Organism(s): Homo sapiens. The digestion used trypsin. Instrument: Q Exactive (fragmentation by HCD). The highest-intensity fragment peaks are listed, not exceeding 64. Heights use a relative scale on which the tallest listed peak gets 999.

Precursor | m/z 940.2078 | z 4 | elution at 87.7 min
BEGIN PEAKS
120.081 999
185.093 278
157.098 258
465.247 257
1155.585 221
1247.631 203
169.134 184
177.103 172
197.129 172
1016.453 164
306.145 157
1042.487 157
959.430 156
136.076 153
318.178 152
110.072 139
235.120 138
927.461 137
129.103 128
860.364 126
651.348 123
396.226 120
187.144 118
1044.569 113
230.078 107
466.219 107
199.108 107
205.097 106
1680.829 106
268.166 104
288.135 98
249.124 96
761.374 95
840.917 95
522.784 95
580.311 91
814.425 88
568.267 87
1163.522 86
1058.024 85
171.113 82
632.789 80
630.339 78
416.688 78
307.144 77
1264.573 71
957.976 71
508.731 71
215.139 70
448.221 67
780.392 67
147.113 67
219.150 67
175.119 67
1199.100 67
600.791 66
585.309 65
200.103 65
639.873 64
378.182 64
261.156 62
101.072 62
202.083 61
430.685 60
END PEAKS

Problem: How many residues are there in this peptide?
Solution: The peptide has 35 residues.

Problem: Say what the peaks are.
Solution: 147.113 is y1 +K | 261.156 is y2 +N | 318.178 is y3 +G | 465.247 is y4 +F | 651.348 is y6 +SV | 780.392 is y7 +E | 927.461 is y8 +F | 1042.487 is y9 +D | 1680.829 is y16 | 840.917 is y16^2 | 957.976 is y18^2 +PH | 1155.585 is y22^2 | 1199.100 is y23^2 +S | 1247.631 is y24^2 +P | 199.108 is b2 +TP | 860.364 is b7 | 430.685 is b7^2 | 959.430 is b8 +V | 1016.453 is b9 +G | 508.731 is b9^2 | 1163.522 is b10 +F | 1264.573 is b11 +T | 632.789 is b11^2 | 129.103 is y1-H2O | 448.221 is y4-NH3 | 171.113 is a2 | 157.098 is VG internal | 169.134 is PV-CO internal | 177.103 is GF-CO internal | 185.093 is PS internal | 197.129 is PV internal | 200.103 is AQ internal | 205.097 is GF internal | 235.120 is PH internal | 249.124 is FT internal | 268.166 is PVA internal | 288.135 is GFT-H2O internal | 306.145 is GFT internal | 396.226 is PVAQ internal | 580.311 is PSPVAQ internal | 630.339 is PVAQPH internal | 101.072 is immonium Q | 110.072 is immonium H | 120.081 is immonium F

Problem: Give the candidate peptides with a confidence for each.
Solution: TPTHEM(ox)FVGFTPSPVAQPHPSAGLNVDFESVFGNK 0.99

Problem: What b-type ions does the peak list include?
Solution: b2, b7, b8, b9, b10 and b11.

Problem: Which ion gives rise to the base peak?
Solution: m/z 120.081 is assigned as immonium F, that is, the immonium ion of phenylalanine.